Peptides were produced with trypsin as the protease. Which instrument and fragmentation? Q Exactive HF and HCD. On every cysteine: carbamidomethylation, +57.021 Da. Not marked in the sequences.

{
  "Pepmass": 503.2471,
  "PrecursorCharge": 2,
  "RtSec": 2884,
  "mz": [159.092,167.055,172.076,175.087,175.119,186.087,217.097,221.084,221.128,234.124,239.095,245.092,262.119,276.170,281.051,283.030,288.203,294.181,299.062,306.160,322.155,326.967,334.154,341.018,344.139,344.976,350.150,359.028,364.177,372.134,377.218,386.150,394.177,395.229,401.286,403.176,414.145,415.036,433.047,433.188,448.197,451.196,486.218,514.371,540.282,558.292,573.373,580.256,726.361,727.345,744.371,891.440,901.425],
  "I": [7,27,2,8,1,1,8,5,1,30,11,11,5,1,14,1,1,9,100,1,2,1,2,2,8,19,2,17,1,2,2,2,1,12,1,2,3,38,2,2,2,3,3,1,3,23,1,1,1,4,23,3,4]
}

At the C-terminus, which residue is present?
Lysine (K)

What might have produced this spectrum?
NFWYTFK
Est. probability: 99%
Alternatives: none

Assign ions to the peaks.
y2 = 294.181 | y3 = 395.229 | y4 = 558.292 | y5 = 744.371 | y6 = 891.440 | b2 = 262.119 | b3 = 448.197 | y2-H2O = 276.170 | y3-H2O = 377.218 | y4-H2O = 540.282 | y5-H2O = 726.361 | y5-NH3 = 727.345 | y5-NH3 2+ = 364.177 | b2-NH3 = 245.092 | a2 = 234.124 | WYT-H2O internal = 433.188 | WYT internal = 451.196 | immonium W = 159.092